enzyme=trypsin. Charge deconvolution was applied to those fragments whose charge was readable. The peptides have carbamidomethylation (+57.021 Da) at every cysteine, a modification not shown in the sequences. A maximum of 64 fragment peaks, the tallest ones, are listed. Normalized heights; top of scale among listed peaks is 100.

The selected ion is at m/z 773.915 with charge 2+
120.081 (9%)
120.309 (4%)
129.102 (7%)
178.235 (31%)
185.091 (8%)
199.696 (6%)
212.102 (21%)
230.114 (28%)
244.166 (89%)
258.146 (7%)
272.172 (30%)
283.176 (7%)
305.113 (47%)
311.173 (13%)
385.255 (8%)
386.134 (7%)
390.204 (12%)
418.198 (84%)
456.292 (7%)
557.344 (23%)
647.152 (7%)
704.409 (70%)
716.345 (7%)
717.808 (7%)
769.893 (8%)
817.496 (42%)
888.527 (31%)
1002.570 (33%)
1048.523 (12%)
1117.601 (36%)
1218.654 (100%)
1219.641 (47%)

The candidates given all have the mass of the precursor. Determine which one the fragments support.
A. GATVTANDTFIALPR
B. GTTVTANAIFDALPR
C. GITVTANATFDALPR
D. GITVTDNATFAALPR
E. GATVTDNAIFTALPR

Chosen: E (GATVTDNAIFTALPR). For the b and y ions, the match counts are 7 for A, 4 for B, 3 for C, 3 for D and 11 for E.

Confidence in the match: very strong, 99%
Fragment matches: 120.08 -> immonium F | 212.10 -> b3-H2O | 230.11 -> b3 | 272.17 -> y2 | 311.17 -> b4-H2O | 385.26 -> y3 | 456.29 -> y4 | 557.34 -> y5 | 704.41 -> y6 | 817.50 -> y7 | 888.53 -> y8 | 1002.57 -> y9 | 1117.60 -> y10 | 1218.65 -> y11